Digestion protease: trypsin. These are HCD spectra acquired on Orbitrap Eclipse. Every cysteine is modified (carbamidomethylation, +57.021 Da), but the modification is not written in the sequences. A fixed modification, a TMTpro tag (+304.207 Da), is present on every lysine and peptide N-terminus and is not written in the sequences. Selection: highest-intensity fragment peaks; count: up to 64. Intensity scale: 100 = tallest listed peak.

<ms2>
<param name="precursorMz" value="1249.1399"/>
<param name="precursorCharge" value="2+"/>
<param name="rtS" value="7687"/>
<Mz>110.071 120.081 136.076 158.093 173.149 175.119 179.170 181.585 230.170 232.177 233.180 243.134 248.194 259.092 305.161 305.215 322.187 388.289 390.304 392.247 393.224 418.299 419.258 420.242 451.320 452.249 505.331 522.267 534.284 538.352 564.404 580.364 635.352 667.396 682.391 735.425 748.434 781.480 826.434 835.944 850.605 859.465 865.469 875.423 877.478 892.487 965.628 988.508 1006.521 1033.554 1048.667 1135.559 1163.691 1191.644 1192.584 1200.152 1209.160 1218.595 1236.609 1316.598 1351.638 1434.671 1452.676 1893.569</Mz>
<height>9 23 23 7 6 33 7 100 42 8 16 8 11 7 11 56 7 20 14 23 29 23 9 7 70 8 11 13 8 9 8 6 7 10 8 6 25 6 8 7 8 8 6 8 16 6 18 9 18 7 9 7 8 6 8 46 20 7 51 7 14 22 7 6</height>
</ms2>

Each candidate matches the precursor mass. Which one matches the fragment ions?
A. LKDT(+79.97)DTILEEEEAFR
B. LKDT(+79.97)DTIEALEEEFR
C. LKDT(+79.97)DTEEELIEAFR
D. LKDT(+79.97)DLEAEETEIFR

(C)
Compare the matched b and y ions: 12 for A, 8 for B, 16 for C and 7 for D.

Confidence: 99%
Interpreted peaks: 120.081 (imm F); 158.093 (y1-NH3); 175.119 (y1); 243.134 (EL internal); 259.092 (EE internal); 305.161 (y2-NH3); 305.215 (cleaved tag); 322.187 (y2); 390.304 (a1); 393.224 (y3); 418.299 (b1); 522.267 (y4); 635.352 (y5); 748.434 (y6); 826.434 (b9-H3PO4^2); 850.605 (b2); 859.465 (y7-H2O); 875.423 (b9^2); 877.478 (y7); 965.628 (b3); 988.508 (b11^2); 1006.521 (y8); 1048.667 (b4-H3PO4); 1135.559 (y9); 1163.691 (b5-H3PO4); 1200.152 (parent-H3PO4^2); 1218.595 (y10-H2O); 1236.609 (y10); 1351.638 (y11); 1434.671 (y12-H3PO4)